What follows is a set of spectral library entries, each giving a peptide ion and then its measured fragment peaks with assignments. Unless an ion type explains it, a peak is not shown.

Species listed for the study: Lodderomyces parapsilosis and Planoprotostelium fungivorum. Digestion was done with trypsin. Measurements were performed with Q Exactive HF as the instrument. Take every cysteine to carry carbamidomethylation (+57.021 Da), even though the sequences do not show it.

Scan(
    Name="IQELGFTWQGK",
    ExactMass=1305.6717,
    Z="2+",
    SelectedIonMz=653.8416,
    mz=[120.081, 129.102, 130.086, 147.112, 159.092, 204.135, 225.123, 230.114, 240.099, 242.150, 249.122, 258.107, 288.135, 306.145, 314.182, 315.167, 332.193, 354.164, 371.192, 518.275, 619.318, 823.408, 936.485, 1065.527],
    intensity=[44, 30, 20, 14, 57, 37, 48, 15, 16, 100, 17, 41, 36, 19, 32, 38, 48, 29, 52, 55, 34, 37, 20, 18],
    ion=["Imm-F", "y1-H2O", "y1-NH3", "y1", "Imm-W", "y2", "b2-NH3", "internal-QE-CO", "internal-QE-H2O", "b2", "internal-FT", "internal-QE", "internal-TW", "internal-GFT", "y3-H2O", "y3-NH3", "y3", "b3-NH3", "b3", "y4", "y5", "y7", "y8", "y9"]
)
Confidence: 0.99

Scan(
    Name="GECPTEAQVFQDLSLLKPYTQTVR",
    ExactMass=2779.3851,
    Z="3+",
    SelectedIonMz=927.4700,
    mz=[120.081, 133.043, 136.076, 159.076, 171.112, 175.119, 181.097, 187.071, 199.107, 200.102, 231.096, 276.134, 299.171, 310.139, 311.136, 319.107, 328.151, 329.145, 347.102, 359.137, 391.163, 399.187, 490.229, 527.247, 604.339, 626.313, 767.403, 847.431, 864.456, 992.553, 1105.639, 1218.724, 1305.756, 1418.845, 1533.849, 1661.889, 1808.960],
    intensity=[10, 61, 7, 9, 7, 10, 10, 15, 10, 9, 7, 6, 5, 12, 8, 24, 12, 7, 16, 7, 15, 11, 5, 16, 6, 8, 5, 4, 100, 27, 20, 9, 12, 8, 7, 5, 7],
    ion=["Imm-F", "Imm-C(cam)", "Imm-Y", "a2", "internal-PT-CO", "y1", "internal-PT-H2O", "b2", "internal-PT", "internal-AQ", "internal-TE", "internal-FQ", "internal-AQV", "internal-PTE-H2O", "internal-EAQ-H2O", "a3", "internal-PTE", "internal-EAQ", "b3", "internal-CPT", "internal-FQD", "internal-PTEA", "internal-VFQD", "internal-PTEAQ", "y5", "internal-PTEAQV", "y6", "y7-NH3", "y7", "y8", "y9", "y10", "y11", "y12", "y13", "y14", "y15"]
)
Confidence: 0.99